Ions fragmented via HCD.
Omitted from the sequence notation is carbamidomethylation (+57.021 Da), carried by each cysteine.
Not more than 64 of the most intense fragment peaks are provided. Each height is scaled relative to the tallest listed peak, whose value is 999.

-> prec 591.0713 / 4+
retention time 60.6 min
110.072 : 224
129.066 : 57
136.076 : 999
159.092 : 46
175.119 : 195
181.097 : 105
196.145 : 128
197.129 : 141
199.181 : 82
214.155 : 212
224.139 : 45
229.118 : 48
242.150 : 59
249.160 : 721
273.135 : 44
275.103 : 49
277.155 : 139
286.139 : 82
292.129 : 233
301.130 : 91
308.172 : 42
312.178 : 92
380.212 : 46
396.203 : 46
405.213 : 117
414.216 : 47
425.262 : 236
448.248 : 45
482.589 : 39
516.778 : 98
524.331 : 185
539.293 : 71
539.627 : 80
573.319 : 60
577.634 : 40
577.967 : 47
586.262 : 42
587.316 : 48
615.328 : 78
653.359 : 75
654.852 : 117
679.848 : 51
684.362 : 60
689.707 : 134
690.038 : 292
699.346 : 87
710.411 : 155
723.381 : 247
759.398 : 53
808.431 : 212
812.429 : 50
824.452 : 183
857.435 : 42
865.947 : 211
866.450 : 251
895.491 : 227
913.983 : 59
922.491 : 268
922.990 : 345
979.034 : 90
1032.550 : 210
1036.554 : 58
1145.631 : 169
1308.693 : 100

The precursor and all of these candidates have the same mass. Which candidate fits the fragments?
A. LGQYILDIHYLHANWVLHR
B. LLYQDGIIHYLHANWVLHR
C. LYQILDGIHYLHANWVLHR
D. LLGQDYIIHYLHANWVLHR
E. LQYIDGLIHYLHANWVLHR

Best fit: C
The counts of b and y ions that match are 16 for A, 18 for B, 25 for C, 16 for D and 21 for E.

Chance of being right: 99%
Peak identities: 110.072: imm H, 136.076: imm Y, 159.092: imm W, 175.119: y1+, 214.155: internal QI-CO, 229.118: internal LD, 242.150: internal QI, 249.160: a2+, 273.135: internal HY-CO, 277.155: b2+, 286.139: internal LDG, 292.129: internal YQ, 301.130: internal HY, 308.172: internal GIH, 312.178: y2+, 405.213: b3+, 414.216: internal IHY, 425.262: y3+, 448.248: y7++, 482.589: y11+++, 516.778: y8++, 524.331: y4+, 539.293: y13+++, 539.627: y13+++ isotope, 573.319: y9++, 577.634: y14+++, 577.967: y14+++ isotope, 615.328: y15+++, 654.852: y10++, 710.411: y5+, 723.381: y11++, 808.431: y13++, 824.452: y6+, 857.435: y14-NH3++, 865.947: y14++, 866.450: y14++ isotope, 895.491: y7+, 913.983: y15-NH3++, 922.491: y15++, 922.990: y15++ isotope, 979.034: y16++, 1032.550: y8+, 1036.554: b9-NH3+, 1145.631: y9+, 1308.693: y10+